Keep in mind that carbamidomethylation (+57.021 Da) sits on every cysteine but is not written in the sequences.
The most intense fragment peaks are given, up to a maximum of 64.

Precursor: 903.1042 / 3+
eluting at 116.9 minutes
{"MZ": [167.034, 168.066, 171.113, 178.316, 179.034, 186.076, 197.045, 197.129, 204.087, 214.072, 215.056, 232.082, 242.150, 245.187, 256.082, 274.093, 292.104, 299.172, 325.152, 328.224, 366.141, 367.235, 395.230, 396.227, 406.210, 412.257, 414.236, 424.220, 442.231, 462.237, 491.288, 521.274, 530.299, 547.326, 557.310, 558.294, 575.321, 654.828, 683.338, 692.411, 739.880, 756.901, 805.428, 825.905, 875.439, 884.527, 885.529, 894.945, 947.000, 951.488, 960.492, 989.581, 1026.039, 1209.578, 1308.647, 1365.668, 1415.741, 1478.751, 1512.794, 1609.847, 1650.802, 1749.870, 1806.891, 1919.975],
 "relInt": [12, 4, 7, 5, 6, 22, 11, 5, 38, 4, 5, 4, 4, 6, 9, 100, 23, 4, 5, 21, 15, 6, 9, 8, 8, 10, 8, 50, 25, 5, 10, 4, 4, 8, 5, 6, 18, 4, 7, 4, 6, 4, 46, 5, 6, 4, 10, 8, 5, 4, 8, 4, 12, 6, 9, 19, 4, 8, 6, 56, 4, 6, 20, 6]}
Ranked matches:
1. TGPSVPPPSSERISEEVGLL + O-linked sugar of composition HexNAc1Hex1NeuAc1 (+656.228 Da) (site open) [90%]
Neutral mass: 2706.291 Da
Fragment assignments: [(245.187, "y2"), (1415.741, "y13"), (1512.794, "y14"), (756.901, "y14++"), (1609.847, "y15"), (805.428, "y15++"), (947.000, "y18++"), (442.231, "b5"), (1650.802, "b16"), (825.905, "b16++"), (1749.870, "b17"), (875.439, "b17++"), (1806.891, "b18"), (1919.975, "b19"), (960.492, "b19++"), (325.152, "b4-H2O"), (424.220, "b5-H2O"), (521.274, "b6-H2O"), (894.945, "b18-H2O++"), (951.488, "b19-H2O++"), (414.236, "a5"), (168.066, "HexNAc-2H2O"), (186.076, "HexNAc-H2O"), (204.087, "HexNAc"), (274.093, "NeuAc-H2O"), (292.104, "NeuAc"), (366.141, "HexHexNAc"), (1026.039, "Y0++"), (171.113, "int GL"), (197.129, "int VP"), (575.321, "int PSVPPP")]

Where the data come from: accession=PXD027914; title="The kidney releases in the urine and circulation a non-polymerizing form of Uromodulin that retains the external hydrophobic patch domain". Species sampled: Homo sapiens. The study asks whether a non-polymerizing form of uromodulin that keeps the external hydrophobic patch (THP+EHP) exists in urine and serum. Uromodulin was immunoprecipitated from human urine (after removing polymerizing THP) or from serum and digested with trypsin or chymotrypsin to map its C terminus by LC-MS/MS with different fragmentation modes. Protein digestion was performed with chymotrypsin. Ion dissociation was performed by HCD.